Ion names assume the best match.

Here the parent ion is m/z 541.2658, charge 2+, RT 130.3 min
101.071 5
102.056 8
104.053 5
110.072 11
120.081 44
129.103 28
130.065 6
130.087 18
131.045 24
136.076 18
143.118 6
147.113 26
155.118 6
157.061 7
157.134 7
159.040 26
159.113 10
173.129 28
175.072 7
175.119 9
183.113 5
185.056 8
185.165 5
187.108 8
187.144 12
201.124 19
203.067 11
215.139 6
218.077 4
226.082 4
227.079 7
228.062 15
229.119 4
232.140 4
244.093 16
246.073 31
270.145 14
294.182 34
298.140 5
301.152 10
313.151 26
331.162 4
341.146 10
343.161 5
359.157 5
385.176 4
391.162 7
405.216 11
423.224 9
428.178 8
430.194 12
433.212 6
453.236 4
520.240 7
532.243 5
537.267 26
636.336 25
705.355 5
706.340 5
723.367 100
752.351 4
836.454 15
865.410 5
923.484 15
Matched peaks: y1 +K 147.113; y2 +F 294.182; y3 +E 423.224; y4 +N 537.267; y5 +V 636.336; y6 +S 723.367; y7 +L 836.454; y8 +S 923.484; b1 +(carb)-D 159.040; b2 +S 246.073; b3 +L 359.157; y1-H2O 129.103; y1-NH3 130.087; y3-H2O 405.216; y4-NH3 520.240; y6-H2O 705.355; y6-NH3 706.340; y8-H2O^2 453.236; b2-H2O 228.062; b3-H2O 341.146; b4-H2O 428.178; a1 131.045; a2 218.077; a3 331.162; int SV-CO 159.113; int SL-CO 173.129; int SL-H2O 183.113; int SV 187.108; int SL 201.124; int NE-H2O 226.082; int NE 244.093; int SVN 301.152; int VNE 343.161; int NEF 391.162; int SVNE 430.194; imm(E) 102.056; imm(F) 120.081
Peptide call: (carb)-DSLSVNEFK [99%]
Modifications: carbamylation on the N-terminus
Molecular formula: C46H72N12O18
Theoretical neutral mass: 1080.5088 Da
Intensity explained: 75%
Cleavages seen: 8 of 8
Taxon: Homo sapiens
Measured neutral mass: 1080.517 Da
Order not fixed by the main ion series: none

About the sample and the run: Source species: Homo sapiens. The digestion used trypsin. Ions fragmented via HCD.